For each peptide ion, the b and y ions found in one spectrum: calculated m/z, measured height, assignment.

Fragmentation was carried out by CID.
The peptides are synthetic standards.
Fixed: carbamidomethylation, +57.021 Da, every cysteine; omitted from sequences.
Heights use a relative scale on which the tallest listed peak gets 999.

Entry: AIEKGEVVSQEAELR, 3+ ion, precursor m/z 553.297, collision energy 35
1) ion 175.119: 40 [y(1)]
2) ion 185.128: 40 [b(2)]
3) ion 288.203: 180 [y(2)]
4) ion 309.166: 20 [y(5)(2+)]
5) ion 314.171: 20 [b(3)]
6) ion 364.203: 90 [b(7)(2+)]
7) ion 373.196: 140 [y(6)(2+)]
8) ion 413.737: 240 [b(8)(2+)]
9) ion 417.246: 999 [y(3)]
10) ion 442.266: 30 [b(4)]
11) ion 457.253: 380 [b(9)(2+)]
12) ion 466.246: 210 [y(8)(2+)]
13) ion 488.283: 799 [y(4)]
14) ion 499.287: 30 [b(5)]
15) ion 515.780: 30 [y(9)(2+)]
16) ion 521.282: 170 [b(10)(2+)]
17) ion 585.804: 589 [b(11)(2+)]
18) ion 608.812: 20 [y(11)(2+)]
19) ion 617.325: 579 [y(5)]
20) ion 621.322: 160 [b(12)(2+)]
21) ion 628.330: 70 [b(6)]
22) ion 672.859: 40 [y(12)(2+)]
23) ion 685.844: 110 [b(13)(2+)]
24) ion 727.398: 490 [b(7)]
25) ion 737.381: 310 [y(13)(2+)]
26) ion 742.386: 200 [b(14)(2+)]
27) ion 745.384: 220 [y(6)]
28) ion 826.467: 659 [b(8)]
29) ion 832.416: 370 [y(7)]
30) ion 913.499: 110 [b(9)]
31) ion 931.484: 20 [y(8)]
32) ion 1041.557: 30 [b(10)]

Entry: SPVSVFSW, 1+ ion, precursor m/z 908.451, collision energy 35
1) ion 284.160: 96 [b(3)]
2) ion 292.129: 64 [y(2)]
3) ion 371.193: 74 [b(4)]
4) ion 439.198: 117 [y(3)]
5) ion 470.261: 383 [b(5)]
6) ion 538.266: 53 [y(4)]
7) ion 617.329: 999 [b(6)]
8) ion 625.298: 266 [y(5)]
9) ion 704.361: 617 [b(7)]
10) ion 724.366: 64 [y(6)]
11) ion 821.419: 53 [y(7)]

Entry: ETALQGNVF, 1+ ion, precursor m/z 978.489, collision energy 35
1) ion 415.219: 20 [b(4)]
2) ion 436.219: 10 [y(4)]
3) ion 543.277: 70 [b(5)]
4) ion 564.278: 120 [y(5)]
5) ion 600.299: 30 [b(6)]
6) ion 677.362: 110 [y(6)]
7) ion 714.342: 90 [b(7)]
8) ion 748.399: 50 [y(7)]
9) ion 813.410: 999 [b(8)]

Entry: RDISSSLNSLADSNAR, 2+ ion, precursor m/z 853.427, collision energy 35
1) ion 272.135: 60 [b(2)]
2) ion 447.231: 809 [y(4)]
3) ion 472.251: 10 [b(4)]
4) ion 480.741: 10 [b(9)(2+)]
5) ion 559.283: 20 [b(5)]
6) ion 562.258: 30 [y(5)]
7) ion 633.295: 30 [y(6)]
8) ion 646.315: 20 [b(6)]
9) ion 746.379: 30 [y(7)]
10) ion 759.400: 60 [b(7)]
11) ion 766.371: 10 [b(15)(2+)]
12) ion 833.411: 40 [y(8)]
13) ion 873.442: 70 [b(8)]
14) ion 947.454: 50 [y(9)]
15) ion 960.474: 40 [b(9)]
16) ion 1060.538: 40 [y(10)]
17) ion 1073.559: 70 [b(10)]
18) ion 1144.596: 80 [b(11)]
19) ion 1147.570: 40 [y(11)]
20) ion 1234.602: 40 [y(12)]
21) ion 1259.623: 999 [b(12)]
22) ion 1321.634: 40 [y(13)]
23) ion 1346.655: 30 [b(13)]
24) ion 1434.718: 130 [y(14)]
25) ion 1460.698: 30 [b(14)]
26) ion 1531.735: 60 [b(15)]
27) ion 1549.745: 60 [y(15)]

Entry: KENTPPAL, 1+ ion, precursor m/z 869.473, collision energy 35
1) ion 300.192: 60 [y(3)]
2) ion 372.188: 20 [b(3)]
3) ion 397.245: 999 [y(4)]
4) ion 473.235: 90 [b(4)]
5) ion 498.292: 70 [y(5)]
6) ion 570.288: 50 [b(5)]
7) ion 612.335: 20 [y(6)]
8) ion 667.341: 10 [b(6)]
9) ion 738.378: 190 [b(7)]
10) ion 741.378: 10 [y(7)]

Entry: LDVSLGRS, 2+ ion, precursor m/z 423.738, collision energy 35
1) ion 229.118: 500 [b(2)]
2) ion 262.151: 40 [y(2)]
3) ion 309.682: 180 [y(6)(2+)]
4) ion 319.172: 779 [y(3)]
5) ion 328.187: 350 [b(3)]
6) ion 367.196: 40 [y(7)(2+)]
7) ion 371.216: 410 [b(7)(2+)]
8) ion 415.219: 320 [b(4)]
9) ion 432.257: 340 [y(4)]
10) ion 519.289: 999 [y(5)]
11) ion 528.303: 300 [b(5)]
12) ion 585.324: 20 [b(6)]
13) ion 618.357: 909 [y(6)]
14) ion 733.384: 100 [y(7)]
15) ion 741.425: 100 [b(7)]

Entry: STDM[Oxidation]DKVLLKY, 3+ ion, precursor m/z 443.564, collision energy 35
1) ion 182.081: 120 [y(1)]
2) ion 189.087: 90 [b(2)]
3) ion 268.676: 70 [y(4)(2+)]
4) ion 304.114: 20 [b(3)]
5) ion 310.176: 30 [y(2)]
6) ion 318.210: 60 [y(5)(2+)]
7) ion 382.257: 150 [y(6)(2+)]
8) ion 397.173: 40 [b(7)(2+)]
9) ion 423.260: 160 [y(3)]
10) ion 451.149: 60 [b(4)]
11) ion 453.715: 30 [b(8)(2+)]
12) ion 513.289: 80 [y(8)(2+)]
13) ion 536.344: 150 [y(4)]
14) ion 566.176: 50 [b(5)]
15) ion 570.802: 999 [y(9)(2+)]
16) ion 574.305: 160 [b(10)(2+)]
17) ion 621.326: 140 [y(10)(2+)]
18) ion 635.413: 40 [y(5)]
19) ion 694.271: 40 [b(6)]
20) ion 793.340: 30 [b(7)]

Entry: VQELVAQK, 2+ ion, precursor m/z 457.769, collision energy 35
1) ion 147.113: 40 [y(1)]
2) ion 228.134: 340 [b(2)]
3) ion 275.171: 20 [y(2)]
4) ion 346.208: 130 [y(3)]
5) ion 357.177: 110 [b(3)]
6) ion 408.235: 120 [y(7)(2+)]
7) ion 445.277: 110 [y(4)]
8) ion 470.261: 40 [b(4)]
9) ion 558.361: 160 [y(5)]
10) ion 569.329: 60 [b(5)]
11) ion 640.366: 20 [b(6)]
12) ion 687.404: 999 [y(6)]
13) ion 768.425: 70 [b(7)]
14) ion 815.462: 30 [y(7)]